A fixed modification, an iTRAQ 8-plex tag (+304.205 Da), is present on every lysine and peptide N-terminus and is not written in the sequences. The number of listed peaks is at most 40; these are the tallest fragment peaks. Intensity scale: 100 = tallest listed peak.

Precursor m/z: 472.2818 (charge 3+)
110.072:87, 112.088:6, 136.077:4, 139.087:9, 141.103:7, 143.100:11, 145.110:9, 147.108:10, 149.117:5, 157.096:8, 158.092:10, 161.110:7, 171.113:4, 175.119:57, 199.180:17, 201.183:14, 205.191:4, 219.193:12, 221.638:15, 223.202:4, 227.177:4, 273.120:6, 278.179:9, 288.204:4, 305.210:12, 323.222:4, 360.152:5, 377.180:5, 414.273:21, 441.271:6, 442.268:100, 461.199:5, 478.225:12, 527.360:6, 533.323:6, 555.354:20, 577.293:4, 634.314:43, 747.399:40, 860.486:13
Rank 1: HLIIGVTSDR (near certain, 99%)
PTMs: only the fixed ones
Chemical formula: C55[13C]7H107N18[15N]O18
Monoisotopic mass: 1413.8247 Da
Precursor error: -0.8 ppm
Explained intensity: 81%
Cleavages seen: 8 of 9
Protein match: ATP synthase subunit gamma (A0A3Q1FEA9)
Protein positions: 87-96
Neutral mass: 1413.824 Da
Interpreted peaks:
  175.119 y1
  377.180 y3
  478.225 y4
  577.293 y5
  634.314 y6
  747.399 y7
  860.486 y8
  442.268 b1
  221.638 b1^2
  555.354 b2
  278.179 b2^2
  158.092 y1-NH3
  273.120 y2-NH3
  360.152 y3-NH3
  461.199 y4-NH3
  414.273 a1
  527.360 a2
  157.096 internal GV
  171.113 internal IG
  199.180 internal LI-CO
  227.177 internal LI
  110.072 imm H
  112.088 imm R-NH3
  305.210 cleaved tag

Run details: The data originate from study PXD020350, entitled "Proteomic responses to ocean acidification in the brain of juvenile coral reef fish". The sample was sourced from Acanthochromis polyacanthus. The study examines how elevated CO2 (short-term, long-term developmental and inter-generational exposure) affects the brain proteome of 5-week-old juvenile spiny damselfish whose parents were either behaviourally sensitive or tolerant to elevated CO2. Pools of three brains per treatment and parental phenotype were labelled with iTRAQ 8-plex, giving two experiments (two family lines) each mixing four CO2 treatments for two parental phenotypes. Experimental condition: material: whole brain; time: juvenile, 5 weeks old; extract: protein, tryptic peptides, SCX fractionated; mixed channels: control and elevated CO2 (short-term, long-term, inter-generational) for sensitive and tolerant parental phenotypes. The proteins underwent trypsin digestion. Recorded on Q Exactive HF.